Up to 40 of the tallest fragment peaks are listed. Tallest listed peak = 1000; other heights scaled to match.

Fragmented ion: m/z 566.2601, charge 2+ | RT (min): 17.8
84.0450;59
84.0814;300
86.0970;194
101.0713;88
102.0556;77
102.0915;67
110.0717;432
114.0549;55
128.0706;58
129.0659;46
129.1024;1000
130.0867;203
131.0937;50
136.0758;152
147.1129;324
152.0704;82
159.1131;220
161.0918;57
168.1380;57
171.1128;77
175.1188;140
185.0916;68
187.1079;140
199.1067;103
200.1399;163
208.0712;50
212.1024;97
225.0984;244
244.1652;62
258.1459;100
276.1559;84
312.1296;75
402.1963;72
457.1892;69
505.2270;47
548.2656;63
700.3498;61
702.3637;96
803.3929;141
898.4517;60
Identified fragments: 147.11 y(1) +K, 276.16 y(2) +E, 505.23 y(4) +ND, 225.10 b(2) +SH, 312.13 b(3) +S, 129.10 y(1)-H2O, 130.09 y(1)-NH3, 258.15 y(2)-H2O, 84.05 imm(E-H2O), 84.08 imm(K-NH3), 86.10 imm(L/I), 102.06 imm(E), 110.07 imm(H)
Leading candidate: SHSIAMNDEK
Reliability: confident
Modifications: none | Molecular formula: C45H74N14O18S | Mass error: +2.7 ppm | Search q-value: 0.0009 | Precursor neutral mass: 1130.506 Da | Order not shown by the fragments: S1-H2, I4-M6, N7-D8

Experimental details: Species listed for the study: Caenorhabditis elegans and Homo sapiens. Proteins were subjected to digestion with trypsin. Instrument: Q Exactive HF (fragmentation by HCD).